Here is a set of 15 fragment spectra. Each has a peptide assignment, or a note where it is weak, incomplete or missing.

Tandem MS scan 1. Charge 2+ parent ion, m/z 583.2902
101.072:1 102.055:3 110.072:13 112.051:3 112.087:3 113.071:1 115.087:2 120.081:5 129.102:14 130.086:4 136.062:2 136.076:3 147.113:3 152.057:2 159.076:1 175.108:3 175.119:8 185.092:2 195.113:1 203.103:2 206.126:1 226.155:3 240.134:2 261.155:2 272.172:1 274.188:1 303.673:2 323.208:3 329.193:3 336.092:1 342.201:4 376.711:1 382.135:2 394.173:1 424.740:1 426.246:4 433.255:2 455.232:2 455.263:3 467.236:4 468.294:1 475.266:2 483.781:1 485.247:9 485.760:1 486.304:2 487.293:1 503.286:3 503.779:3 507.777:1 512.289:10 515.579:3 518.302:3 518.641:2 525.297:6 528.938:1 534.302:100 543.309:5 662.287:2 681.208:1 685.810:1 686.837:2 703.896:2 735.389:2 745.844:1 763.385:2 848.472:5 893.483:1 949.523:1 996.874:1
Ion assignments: y1 at 175.119, y2 at 272.172, y4 at 426.246, y6(2+) at 342.201, b2 at 203.103, y7-H3PO4(2+) at 376.711, y8-H3PO4(2+) at 433.255, y9-H3PO4(2+) at 483.781, b2-H2O at 185.092, b9-H3PO4 at 893.483, a2 at 175.108, p-H3PO4(2+) at 534.302, internal PP at 195.113, internal TLS[+79.9663] at 382.135, immonium R-NH3 at 112.087
First choice: TTLS[+79.9663]TRGPPR
Certainty: 90%
Other possibilities: TTLST[+79.9663]RGPPR [10%]
Precursor mass error: +0.5 ppm
Bonds covered: 5 of 9
Species: Homo sapiens
Order taken from the database: L3-S4, T5-R6, G7-P8

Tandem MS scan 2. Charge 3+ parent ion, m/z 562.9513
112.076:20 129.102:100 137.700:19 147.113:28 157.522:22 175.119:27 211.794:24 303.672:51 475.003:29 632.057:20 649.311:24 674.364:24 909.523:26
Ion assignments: no assignments
First choice: not identified

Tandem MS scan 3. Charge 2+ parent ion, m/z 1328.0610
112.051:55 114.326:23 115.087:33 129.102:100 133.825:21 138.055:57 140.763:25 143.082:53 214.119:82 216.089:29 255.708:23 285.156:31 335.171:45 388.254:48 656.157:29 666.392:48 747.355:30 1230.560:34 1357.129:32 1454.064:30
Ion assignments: no assignments
First choice: no confident match

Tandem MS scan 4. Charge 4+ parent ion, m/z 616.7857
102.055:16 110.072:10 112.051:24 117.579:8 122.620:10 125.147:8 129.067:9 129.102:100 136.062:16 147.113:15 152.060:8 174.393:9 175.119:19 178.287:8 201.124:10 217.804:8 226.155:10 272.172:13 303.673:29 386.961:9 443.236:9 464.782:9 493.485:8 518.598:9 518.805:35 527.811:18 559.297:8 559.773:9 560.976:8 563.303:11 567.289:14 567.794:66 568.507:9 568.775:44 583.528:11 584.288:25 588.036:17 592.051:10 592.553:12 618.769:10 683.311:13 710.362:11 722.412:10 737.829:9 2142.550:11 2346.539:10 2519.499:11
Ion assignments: no assignments
First choice: no peptide assigned

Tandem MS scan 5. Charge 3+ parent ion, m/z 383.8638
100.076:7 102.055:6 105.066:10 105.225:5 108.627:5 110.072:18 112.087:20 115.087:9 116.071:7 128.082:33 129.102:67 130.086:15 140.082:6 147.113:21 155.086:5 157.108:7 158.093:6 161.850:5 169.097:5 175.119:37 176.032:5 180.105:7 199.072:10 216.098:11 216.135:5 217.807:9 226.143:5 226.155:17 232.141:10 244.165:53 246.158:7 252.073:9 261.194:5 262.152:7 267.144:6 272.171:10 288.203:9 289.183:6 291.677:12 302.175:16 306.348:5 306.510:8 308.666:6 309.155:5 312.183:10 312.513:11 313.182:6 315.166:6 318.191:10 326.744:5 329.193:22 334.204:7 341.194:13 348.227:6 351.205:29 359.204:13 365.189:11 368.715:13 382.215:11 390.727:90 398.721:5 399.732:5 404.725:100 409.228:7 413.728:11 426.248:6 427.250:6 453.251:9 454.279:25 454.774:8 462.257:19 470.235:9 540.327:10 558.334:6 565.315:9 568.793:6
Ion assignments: no assignments
First choice: none found

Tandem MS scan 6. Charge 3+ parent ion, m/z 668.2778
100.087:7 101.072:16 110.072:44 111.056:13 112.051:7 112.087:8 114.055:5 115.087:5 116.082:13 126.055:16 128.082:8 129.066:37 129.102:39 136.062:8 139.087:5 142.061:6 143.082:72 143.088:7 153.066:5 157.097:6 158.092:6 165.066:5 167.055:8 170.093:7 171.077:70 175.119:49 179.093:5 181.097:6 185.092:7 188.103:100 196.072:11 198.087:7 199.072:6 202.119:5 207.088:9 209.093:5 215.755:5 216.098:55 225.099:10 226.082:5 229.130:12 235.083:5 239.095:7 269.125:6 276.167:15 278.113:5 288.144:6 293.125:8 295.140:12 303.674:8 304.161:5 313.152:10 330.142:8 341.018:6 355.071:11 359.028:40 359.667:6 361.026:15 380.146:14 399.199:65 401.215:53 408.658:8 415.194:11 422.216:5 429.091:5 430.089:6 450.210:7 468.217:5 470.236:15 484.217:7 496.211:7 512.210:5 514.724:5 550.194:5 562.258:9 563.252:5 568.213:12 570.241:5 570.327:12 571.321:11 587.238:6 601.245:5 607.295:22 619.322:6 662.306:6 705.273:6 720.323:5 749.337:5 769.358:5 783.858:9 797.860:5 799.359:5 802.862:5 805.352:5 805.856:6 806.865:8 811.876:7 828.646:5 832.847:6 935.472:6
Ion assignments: no assignments
First choice: no confident match

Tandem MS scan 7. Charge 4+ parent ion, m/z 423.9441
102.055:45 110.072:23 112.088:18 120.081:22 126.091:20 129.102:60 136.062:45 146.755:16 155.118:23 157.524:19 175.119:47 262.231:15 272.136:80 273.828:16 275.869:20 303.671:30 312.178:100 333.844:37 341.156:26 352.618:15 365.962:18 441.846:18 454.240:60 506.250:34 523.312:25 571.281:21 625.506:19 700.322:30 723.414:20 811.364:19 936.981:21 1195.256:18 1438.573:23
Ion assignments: no assignments
First choice: unassigned

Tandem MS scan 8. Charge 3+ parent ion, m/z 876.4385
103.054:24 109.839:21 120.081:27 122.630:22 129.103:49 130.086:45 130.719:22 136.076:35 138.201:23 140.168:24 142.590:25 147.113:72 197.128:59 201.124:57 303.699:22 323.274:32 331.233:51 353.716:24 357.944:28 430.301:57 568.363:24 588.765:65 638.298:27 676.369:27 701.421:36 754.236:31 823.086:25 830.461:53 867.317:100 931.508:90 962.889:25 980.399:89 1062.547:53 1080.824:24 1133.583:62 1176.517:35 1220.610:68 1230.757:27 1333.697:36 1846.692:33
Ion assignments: no assignments
First choice: unidentified

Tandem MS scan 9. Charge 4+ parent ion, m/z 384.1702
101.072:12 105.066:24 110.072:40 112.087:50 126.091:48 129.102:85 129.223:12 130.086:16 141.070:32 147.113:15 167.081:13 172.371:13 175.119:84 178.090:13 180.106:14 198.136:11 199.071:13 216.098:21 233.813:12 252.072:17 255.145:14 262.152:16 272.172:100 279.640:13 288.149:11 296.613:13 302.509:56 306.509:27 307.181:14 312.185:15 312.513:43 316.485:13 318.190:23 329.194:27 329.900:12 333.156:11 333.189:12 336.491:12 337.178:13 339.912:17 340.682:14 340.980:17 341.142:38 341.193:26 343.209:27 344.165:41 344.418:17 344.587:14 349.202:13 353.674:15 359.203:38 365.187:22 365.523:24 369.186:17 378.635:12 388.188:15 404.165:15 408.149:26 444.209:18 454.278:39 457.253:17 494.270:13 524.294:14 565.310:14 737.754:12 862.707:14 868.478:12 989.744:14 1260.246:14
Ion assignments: no assignments
First choice: unassigned

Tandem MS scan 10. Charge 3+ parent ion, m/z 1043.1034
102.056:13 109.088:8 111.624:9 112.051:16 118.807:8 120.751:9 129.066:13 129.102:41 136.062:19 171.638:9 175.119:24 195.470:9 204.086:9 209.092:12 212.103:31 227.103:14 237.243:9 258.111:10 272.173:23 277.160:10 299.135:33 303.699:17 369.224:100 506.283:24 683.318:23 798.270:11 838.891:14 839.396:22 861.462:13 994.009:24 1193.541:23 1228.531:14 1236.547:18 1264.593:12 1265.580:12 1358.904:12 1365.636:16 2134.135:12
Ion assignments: no assignments
First choice: no peptide assigned

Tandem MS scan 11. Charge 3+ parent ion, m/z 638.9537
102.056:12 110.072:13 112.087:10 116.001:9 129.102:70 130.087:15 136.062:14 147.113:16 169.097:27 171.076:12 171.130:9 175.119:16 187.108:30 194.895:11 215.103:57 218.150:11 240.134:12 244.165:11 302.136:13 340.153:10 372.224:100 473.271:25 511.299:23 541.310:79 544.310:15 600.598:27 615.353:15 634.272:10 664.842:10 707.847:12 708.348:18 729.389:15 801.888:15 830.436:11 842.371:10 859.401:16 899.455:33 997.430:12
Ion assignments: no assignments
First choice: no peptide assigned

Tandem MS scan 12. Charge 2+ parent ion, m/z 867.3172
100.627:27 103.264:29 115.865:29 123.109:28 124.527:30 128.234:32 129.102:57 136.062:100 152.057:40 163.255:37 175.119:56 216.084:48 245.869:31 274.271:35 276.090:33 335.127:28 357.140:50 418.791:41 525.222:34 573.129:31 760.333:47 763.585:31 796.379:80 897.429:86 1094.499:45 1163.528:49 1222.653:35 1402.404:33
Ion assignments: no assignments
First choice: not identified

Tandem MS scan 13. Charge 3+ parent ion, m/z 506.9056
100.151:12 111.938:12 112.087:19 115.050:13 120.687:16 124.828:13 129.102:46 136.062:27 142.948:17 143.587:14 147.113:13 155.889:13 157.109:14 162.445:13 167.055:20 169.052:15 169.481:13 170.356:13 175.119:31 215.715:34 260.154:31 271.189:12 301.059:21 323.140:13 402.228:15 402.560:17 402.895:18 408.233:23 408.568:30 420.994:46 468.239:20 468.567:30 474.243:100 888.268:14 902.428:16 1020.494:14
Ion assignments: no assignments
First choice: unidentified

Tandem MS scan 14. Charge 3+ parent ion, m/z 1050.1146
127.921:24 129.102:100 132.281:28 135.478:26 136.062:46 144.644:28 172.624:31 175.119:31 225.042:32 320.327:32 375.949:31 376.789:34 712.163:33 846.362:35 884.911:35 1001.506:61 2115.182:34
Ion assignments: no assignments
First choice: not identified

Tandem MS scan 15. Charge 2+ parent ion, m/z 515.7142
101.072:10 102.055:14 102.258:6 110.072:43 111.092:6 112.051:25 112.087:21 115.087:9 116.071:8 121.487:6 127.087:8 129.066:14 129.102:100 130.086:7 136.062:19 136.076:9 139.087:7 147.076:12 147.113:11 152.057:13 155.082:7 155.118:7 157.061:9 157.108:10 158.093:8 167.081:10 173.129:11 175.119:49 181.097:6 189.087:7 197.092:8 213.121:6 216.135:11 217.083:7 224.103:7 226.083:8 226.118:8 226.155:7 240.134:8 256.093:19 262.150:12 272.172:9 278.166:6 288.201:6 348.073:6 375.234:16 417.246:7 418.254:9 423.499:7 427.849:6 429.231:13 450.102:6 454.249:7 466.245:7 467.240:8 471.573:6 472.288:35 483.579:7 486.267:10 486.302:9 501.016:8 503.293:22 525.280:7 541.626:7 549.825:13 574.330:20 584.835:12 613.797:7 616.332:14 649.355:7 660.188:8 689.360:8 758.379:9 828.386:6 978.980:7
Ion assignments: y1 at 175.119, y2 at 262.150, y3 at 375.234, y4 at 503.293, y5 at 574.330, y6 at 689.360, y1-H2O at 157.108, y1-NH3 at 158.093, y4-NH3 at 486.267, y7-H2O at 758.379, b2-H3PO4 at 157.061, immonium Q at 101.072, immonium R-NH3 at 112.087
First choice: SS[+79.9663]SDAQLSR
Certainty: 45%
Other possibilities: SSS[+79.9663]DAQLSR [30%]; S[+79.9663]SSDAQLSR [20%]
Species: Homo sapiens

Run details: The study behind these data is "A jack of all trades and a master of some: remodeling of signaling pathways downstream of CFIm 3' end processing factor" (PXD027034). The sample originates from Homo sapiens. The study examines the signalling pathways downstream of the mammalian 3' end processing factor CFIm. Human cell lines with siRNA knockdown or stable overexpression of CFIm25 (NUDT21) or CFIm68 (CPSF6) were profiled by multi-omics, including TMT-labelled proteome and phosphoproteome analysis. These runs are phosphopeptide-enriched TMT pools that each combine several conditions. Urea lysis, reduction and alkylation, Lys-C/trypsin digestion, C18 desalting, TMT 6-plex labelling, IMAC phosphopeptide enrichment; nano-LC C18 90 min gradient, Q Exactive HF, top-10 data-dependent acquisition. Acquisition was done on Q Exactive HF.